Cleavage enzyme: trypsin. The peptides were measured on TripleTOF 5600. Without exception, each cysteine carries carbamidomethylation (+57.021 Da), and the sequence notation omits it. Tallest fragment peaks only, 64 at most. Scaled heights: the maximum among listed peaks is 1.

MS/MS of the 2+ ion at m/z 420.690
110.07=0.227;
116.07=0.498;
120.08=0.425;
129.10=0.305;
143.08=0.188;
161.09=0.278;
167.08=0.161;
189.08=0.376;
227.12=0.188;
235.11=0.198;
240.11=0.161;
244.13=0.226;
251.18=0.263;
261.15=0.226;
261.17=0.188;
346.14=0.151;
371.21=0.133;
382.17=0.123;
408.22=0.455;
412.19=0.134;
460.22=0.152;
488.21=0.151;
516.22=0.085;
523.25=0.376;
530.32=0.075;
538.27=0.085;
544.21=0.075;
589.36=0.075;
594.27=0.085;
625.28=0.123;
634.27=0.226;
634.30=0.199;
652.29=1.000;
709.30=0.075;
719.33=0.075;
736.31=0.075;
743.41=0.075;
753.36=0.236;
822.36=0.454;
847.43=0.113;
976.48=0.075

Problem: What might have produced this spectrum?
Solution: STEDFNK - 85%

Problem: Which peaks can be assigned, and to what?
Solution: imm. F (120.08); y1-H2O (129.10); a2 (161.09); b2 (189.08); y2-NH3 (244.13); y3 (408.22); y4 (523.25); y5 (652.29); y6-NH3 (736.31)